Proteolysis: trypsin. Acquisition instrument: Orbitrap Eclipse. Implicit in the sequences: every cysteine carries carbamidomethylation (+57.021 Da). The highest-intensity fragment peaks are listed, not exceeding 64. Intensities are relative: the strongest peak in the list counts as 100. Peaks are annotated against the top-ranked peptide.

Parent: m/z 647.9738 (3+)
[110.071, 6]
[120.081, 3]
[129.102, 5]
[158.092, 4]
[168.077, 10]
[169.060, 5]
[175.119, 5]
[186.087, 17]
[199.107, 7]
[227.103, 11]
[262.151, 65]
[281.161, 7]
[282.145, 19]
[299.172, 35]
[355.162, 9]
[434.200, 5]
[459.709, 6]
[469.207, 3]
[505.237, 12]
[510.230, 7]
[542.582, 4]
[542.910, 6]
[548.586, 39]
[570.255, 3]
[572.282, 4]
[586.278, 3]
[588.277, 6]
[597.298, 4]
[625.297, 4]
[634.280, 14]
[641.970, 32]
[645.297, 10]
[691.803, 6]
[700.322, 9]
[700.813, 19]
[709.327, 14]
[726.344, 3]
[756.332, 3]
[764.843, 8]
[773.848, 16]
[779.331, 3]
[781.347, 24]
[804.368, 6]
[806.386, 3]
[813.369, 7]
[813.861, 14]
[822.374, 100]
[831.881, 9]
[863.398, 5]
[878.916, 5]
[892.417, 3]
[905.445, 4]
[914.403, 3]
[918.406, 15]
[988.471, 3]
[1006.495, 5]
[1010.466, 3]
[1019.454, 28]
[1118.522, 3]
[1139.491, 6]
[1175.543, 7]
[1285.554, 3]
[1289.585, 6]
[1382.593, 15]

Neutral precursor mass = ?
Result 1940.900 Da; calc: (m/z − 1.00728) × 3.

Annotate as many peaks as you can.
[(175.119, "y1"), (262.151, "y2"), (434.200, "y4"), (505.237, "y5"), (634.280, "y6"), (781.347, "y7"), (918.406, "y8"), (459.709, "y8^2"), (1019.454, "y9"), (510.230, "y9^2"), (1118.522, "y10"), (1175.543, "y11"), (588.277, "y11^2"), (1289.585, "y12"), (645.297, "y12^2"), (709.327, "y13^2"), (773.848, "y14^2"), (822.374, "y15^2"), (548.586, "y15^3"), (878.916, "y16^2"), (586.278, "y16^3"), (186.087, "b2"), (299.172, "b3"), (700.322, "y13-H2O^2"), (700.813, "y13-NH3^2"), (764.843, "y14-H2O^2"), (813.369, "y15-H2O^2"), (813.861, "y15-NH3^2"), (168.077, "b2-H2O"), (169.060, "b2-NH3"), (281.161, "b3-H2O"), (282.145, "b3-NH3"), (806.386, "b8-H2O"), (905.445, "b9-H2O"), (1006.495, "b10-H2O"), (572.282, "b11-H2O^2"), (831.881, "b16-H2O^2"), (158.092, "a2"), (641.970, "p-H2O^3"), (199.107, "internal PE-CO"), (227.103, "internal PE"), (355.162, "internal PEQ"), (469.207, "internal PEQN"), (625.297, "internal PEQNGV"), (110.071, "immonium H"), (120.081, "immonium F")]

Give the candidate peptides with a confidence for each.
#1 QGLPEQNGVTHFEAGDSR: 0.99